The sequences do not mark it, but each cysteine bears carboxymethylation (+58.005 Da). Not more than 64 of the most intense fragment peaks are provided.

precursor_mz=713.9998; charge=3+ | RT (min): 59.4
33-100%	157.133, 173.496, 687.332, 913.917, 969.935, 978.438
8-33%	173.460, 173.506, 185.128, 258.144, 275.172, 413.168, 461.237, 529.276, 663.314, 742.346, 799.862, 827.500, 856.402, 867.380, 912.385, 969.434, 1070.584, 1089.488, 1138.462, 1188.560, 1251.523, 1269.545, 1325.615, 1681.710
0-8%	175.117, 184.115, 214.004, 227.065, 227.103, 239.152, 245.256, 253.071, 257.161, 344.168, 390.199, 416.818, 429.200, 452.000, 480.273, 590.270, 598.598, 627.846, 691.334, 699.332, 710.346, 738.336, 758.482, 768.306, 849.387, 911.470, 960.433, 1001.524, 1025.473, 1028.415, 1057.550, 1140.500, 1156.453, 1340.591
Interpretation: AIEDLDGTHVCQLPEADQK
Confidence: 0.99
Competing matches: nothing close
Molecular formula: C89H142N24O35S
Precursor error: -0.7 ppm
Share of listed intensity explained: 66%
Backbone bonds with an ion: 13 of 18
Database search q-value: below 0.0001
Explained peaks: 157.133 [a_2]; 185.128 [b_2]; 227.103 [internal-PE]; 257.161 [y_2-18]; 258.144 [y_2-17]; 275.172 [y_2]; 344.168 [y_6^2]; 390.199 [y_3]; 413.168 [internal-PEAD]; 429.200 [b_4]; 461.237 [y_4]; 663.314 [y_11^2]; 687.332 [y_6]; 742.346 [y_13^2]; 799.862 [y_14^2]; 856.402 [y_15^2]; 913.917 [y_16^2]; 969.434 [y_17-18^2]; 969.935 [y_17-18^2 isotope]; 978.438 [y_17^2]; 1089.488 [y_9]; 1188.560 [y_10]; 1325.615 [y_11]; 1340.591 [b_12]

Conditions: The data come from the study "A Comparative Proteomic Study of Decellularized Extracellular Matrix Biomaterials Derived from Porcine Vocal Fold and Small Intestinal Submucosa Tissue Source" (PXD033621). The sample is from Sus scrofa. Sample details: material: vocal fold; treatment: decellularized. Protease: trypsin. MS instrument: Orbitrap Fusion.